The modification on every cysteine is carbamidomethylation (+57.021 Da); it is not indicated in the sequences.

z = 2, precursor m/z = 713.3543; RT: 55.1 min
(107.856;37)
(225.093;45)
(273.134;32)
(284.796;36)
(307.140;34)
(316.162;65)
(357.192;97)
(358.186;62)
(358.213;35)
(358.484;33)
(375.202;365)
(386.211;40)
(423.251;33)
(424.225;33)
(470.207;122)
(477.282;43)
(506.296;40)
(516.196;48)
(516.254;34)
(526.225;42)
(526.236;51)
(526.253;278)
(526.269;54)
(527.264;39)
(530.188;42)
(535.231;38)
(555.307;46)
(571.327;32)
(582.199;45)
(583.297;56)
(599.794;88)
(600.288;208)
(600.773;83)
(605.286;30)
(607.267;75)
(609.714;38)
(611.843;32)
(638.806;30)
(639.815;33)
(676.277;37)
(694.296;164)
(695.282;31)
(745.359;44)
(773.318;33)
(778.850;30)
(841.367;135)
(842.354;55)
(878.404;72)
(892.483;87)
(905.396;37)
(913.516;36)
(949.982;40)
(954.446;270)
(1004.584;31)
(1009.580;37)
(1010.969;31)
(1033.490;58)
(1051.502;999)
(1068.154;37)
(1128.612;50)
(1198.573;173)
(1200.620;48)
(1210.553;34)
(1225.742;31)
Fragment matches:
| m/z | ion |
|---|---|
| 307.14 | y2+ |
| 357.19 | b3-H2O+ |
| 358.21 | int(LFP) |
| 375.20 | b3+ |
| 470.21 | y3+ |
| 526.25 | y8++ |
| 535.23 | int(FSHY) |
| 599.79 | y9++ |
| 607.27 | y4+ |
| 676.28 | y5-H2O+ |
| 694.30 | y5+ |
| 841.37 | y6+ |
| 954.45 | y7+ |
| 1033.49 | y8-H2O+ |
| 1051.50 | y8+ |
| 1198.57 | y9+ |
Likeliest peptide: NLFPLFSHYCK
Estimated probability: 0.99
Monoisotopic mass: 1424.6911 Da | Precursor error: +2.1 ppm | Matched intensity: 57% | Backbone bonds with an ion: 8 of 10 | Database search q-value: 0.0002 | Protein match: RAD50-interacting protein 1 (RINT1, Q6NUQ1) | Residues: 711-721 | Order not shown by the fragments: N1-L2, C10-K11

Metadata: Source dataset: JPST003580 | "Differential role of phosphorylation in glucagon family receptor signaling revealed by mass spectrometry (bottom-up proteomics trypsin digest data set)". The biological source of the sample is Homo sapiens. Recorded for this sample: strain: FreeStyle 293-F; material: cells; treatment: vehicle (DMSO); time: 10 min. Digestion enzyme: trypsin.